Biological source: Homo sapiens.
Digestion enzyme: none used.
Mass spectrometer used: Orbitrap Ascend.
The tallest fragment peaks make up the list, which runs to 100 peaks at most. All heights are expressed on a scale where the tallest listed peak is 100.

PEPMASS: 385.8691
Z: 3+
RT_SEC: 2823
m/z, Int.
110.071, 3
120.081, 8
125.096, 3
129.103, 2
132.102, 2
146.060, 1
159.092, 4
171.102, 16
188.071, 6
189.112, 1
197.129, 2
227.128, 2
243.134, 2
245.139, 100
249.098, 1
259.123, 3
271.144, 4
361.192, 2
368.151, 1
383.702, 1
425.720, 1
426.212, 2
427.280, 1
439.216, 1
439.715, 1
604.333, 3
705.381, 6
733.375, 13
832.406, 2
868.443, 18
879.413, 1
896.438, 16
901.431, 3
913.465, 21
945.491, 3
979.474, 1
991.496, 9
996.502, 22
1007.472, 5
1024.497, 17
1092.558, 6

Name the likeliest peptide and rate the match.
FGRSREYQL
Est. probability: 0.99
Other candidates: nothing close

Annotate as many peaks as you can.
Imm-F at 120.081, y1 at 132.102, y2-NH3 at 243.134, b7-H2O++ at 439.715, b5 at 604.333, a6 at 705.381, b6 at 733.375, a7 at 868.443, b7-NH3 at 879.413, b7 at 896.438, y8-NH3 at 991.496, a8 at 996.502, b8-NH3 at 1007.472, b8 at 1024.497

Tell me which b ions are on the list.
b5, b6, b7 and b8.

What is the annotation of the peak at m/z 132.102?
The ion observed at m/z 132.102 is y1. It represents the last residue (L), charge 1+.

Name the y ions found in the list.
y1.